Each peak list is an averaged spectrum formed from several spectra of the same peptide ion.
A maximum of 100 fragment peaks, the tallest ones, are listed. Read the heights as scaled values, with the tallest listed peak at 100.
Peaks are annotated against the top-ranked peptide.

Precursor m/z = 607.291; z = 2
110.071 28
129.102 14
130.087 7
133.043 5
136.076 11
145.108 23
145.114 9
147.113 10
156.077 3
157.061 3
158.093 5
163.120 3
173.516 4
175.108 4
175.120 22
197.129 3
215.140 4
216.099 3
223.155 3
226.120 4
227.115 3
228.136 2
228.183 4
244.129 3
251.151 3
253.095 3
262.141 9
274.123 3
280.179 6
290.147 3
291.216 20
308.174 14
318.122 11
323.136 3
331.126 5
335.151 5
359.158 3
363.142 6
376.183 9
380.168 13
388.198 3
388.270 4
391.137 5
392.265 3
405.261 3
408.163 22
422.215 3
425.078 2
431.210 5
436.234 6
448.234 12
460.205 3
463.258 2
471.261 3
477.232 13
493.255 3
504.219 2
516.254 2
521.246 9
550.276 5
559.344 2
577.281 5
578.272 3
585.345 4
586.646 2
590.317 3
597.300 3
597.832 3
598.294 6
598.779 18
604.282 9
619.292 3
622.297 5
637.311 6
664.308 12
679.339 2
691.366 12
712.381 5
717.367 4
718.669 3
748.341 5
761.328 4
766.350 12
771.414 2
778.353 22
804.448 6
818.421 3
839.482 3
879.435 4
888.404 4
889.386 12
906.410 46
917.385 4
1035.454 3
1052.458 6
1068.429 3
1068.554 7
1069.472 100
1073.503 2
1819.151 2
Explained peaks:
mz,ion
175.12,y1
335.15,y2
448.23,y3
577.28,y4
664.31,y5
778.35,y6
906.41,y7
308.17,b1
436.23,b2
550.28,b3
637.31,b4
766.35,b5
879.44,b6
158.09,y1-NH3
318.12,y2-NH3
431.21,y3-NH3
761.33,y6-NH3
888.40,y7-H2O
889.39,y7-NH3
619.29,b4-H2O
748.34,b5-H2O
280.18,a1
598.29,precursor-H2O²⁺
598.78,precursor-NH3²⁺
331.13,int(NSE)
133.04,immonium C(cam)
136.08,immonium Y
145.11,tag ion
Suggested sequence: (+144.10)-YQNSELC(+57.02)R
Est. probability: 0.99
Next best: n/a
PTMs: an iTRAQ 4-plex tag on the N-terminus and carbamidomethylation on C7; Molecular formula: C47[13C]3H80N15[15N]O17S; Bond coverage: 7 of 7

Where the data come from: Origin (species): Plasmodium falciparum. Fragmentation by HCD.